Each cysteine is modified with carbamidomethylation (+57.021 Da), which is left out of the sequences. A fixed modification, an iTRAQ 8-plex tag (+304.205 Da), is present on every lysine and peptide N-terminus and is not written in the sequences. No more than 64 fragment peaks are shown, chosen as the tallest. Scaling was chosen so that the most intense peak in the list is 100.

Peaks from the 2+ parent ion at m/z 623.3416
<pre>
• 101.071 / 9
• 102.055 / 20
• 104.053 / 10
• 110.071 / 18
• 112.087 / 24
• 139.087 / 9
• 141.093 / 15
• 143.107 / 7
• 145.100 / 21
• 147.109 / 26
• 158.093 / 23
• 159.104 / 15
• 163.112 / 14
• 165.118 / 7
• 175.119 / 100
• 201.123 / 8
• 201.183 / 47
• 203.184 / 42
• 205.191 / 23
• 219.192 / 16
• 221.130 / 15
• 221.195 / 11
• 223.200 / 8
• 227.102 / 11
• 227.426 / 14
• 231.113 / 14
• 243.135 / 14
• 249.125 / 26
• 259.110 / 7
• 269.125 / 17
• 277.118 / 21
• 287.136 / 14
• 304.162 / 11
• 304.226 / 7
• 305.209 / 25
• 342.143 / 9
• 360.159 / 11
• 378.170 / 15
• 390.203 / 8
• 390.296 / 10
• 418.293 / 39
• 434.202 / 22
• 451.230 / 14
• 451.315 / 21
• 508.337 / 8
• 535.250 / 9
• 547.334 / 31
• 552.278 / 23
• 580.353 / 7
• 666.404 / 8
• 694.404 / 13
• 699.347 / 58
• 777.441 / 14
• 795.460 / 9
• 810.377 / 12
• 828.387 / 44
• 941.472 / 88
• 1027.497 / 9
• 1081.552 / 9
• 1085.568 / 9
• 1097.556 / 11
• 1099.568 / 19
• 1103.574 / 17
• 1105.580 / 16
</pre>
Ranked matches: {"IEFTFER": "99%"}
Modifications: only the fixed ones
Calculated mass: 1244.6708 Da
Error: -1.7 ppm
Cleavages seen: 6 of 6
Peak identities: E immonium = 102.055, R-NH3 immonium = 112.087, y1-NH3 = 158.093, y1 = 175.119, y2-NH3 = 287.136, y2 = 304.162, b1 = 418.293, y3-NH3 = 434.202, y3 = 451.230, y4-NH3 = 535.250, b2 = 547.334, y4 = 552.278, b3 = 694.404, y5 = 699.347, b4-H2O = 777.441, b4 = 795.460, y6-H2O = 810.377, y6 = 828.387

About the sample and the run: The analysed material came from Capra hircus. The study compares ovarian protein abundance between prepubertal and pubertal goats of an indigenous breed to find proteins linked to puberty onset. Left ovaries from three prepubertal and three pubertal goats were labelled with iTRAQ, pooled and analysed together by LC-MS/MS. Digestion enzyme: trypsin. Instrument for these spectra: Q Exactive HF.